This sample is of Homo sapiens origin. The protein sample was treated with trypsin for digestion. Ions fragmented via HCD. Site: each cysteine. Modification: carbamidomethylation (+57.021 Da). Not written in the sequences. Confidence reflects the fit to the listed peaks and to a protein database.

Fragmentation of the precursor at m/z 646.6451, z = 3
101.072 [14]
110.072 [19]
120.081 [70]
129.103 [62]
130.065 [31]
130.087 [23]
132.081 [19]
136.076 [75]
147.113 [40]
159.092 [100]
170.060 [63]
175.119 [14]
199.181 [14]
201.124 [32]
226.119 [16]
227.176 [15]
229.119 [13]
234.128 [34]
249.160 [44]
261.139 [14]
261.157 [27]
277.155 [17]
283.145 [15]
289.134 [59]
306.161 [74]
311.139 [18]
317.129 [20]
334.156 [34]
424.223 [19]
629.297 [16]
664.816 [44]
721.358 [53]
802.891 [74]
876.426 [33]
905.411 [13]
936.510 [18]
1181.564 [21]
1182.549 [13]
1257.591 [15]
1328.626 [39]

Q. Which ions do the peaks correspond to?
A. Imm-W (159.09), Imm-Y (136.08), y13++ (802.89), a2 (306.16), Imm-F (120.08), y1-H2O (129.10), y12++ (721.36), int(YI-CO) (249.16), y11++ (664.82), y1 (147.11), y11 (1328.63), b2 (334.16), y14++ (876.43), y2 (261.16), y1-NH3 (130.09), y3 (424.22), int(FY) (311.14), int(YI) (277.16), y10++ (629.30), int(FY-CO) (283.15), y10 (1257.59)

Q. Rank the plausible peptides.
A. WFYIASAFRNEEYNK, almost certain, 99%

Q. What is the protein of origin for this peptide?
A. Alpha-1-acid glycoprotein 2 (ORM2, P19652), residues 43 to 57; number of other genes with the same peptide: 1.

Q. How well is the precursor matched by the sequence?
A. A theoretical m/z of 646.6442 puts the error at +1.4 ppm.